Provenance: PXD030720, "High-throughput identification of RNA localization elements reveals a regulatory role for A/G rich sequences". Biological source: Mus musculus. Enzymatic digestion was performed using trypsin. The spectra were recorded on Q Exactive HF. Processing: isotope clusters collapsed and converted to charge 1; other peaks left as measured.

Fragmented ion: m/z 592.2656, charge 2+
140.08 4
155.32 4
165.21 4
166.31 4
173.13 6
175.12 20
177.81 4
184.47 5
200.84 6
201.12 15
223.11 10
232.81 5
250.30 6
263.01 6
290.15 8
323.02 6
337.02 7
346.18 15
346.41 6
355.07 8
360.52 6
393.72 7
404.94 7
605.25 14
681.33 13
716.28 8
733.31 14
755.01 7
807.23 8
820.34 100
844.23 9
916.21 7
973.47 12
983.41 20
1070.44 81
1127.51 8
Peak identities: y1 +R = 175.12, y2 +D = 290.15, y5 +EAD = 605.25, y6 +Q = 733.31, y7 +S = 820.34, y8 +Y = 983.41, y9 +S = 1070.44, b2 +IS = 201.12, y6-NH3 = 716.28, b3-H2O = 346.18, a2 = 173.13
Match: ISYSQEADDR
Estimated probability: 0.99
PTMs: none; Molecular formula: C48H74N14O21; Precursor error: +1.1 ppm; Share of listed intensity explained: 64%; Cleavages seen: 7 of 9; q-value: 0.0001; Protein match: Alkyldihydroxyacetonephosphate synthase, peroxisomal (Agps, Q8C0I1); Species: Mus musculus; Observed mass: 1182.517 Da; Residues the ladder does not order: E6-D8